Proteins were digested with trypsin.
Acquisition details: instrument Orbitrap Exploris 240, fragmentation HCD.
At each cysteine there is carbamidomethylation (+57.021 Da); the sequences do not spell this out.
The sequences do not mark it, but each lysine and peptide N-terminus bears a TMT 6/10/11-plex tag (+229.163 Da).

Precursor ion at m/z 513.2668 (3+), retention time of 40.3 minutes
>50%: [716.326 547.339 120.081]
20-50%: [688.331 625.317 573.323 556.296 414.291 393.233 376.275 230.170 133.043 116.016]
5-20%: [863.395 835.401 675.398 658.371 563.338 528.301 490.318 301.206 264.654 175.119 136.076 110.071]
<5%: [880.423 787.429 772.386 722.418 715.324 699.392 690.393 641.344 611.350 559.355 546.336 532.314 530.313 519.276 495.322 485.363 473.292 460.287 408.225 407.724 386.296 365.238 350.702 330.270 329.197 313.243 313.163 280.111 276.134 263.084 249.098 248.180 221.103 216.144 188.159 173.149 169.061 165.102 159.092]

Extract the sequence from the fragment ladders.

Precursor record: m/z 513.2668 | charge 3+ | neutral mass 1536.779 Da.

Beginning at water plus a proton (19.018), read the y ions from the C-terminus:
y1 376.275: +357.257 = K(+229.16)
y2 490.318: +114.043 = N
y3 547.339: +57.021 = G
y4 675.398: +128.059 = Q
Taking the last y ion from MH+ leaves 862.39 = a gap (residues unknown)

b series, N-terminal residue first, counted from a proton (1.007):
b1 393.233: +392.226 = Y with the terminal +229.16
b2 556.296: +163.063 = Y
b3 716.326: +160.030 = C(+57.02)
b4 863.395: +147.069 = F

It matches YYCFQGNK, which is 1536.780 Da by calculation.

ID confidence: near certain
Fragment annotation:
120.081,immonium F
133.043,immonium C(cam)
136.076,immonium Y
230.170,intact tag
276.134,int. FQ
365.238,a1
376.275,y1
393.233,b1
473.292,y2-NH3
490.318,y2
528.301,a2
530.313,y3-NH3
547.339,y3
556.296,b2
658.371,y4-NH3
675.398,y4
688.331,a3
716.326,b3
835.401,a4
863.395,b4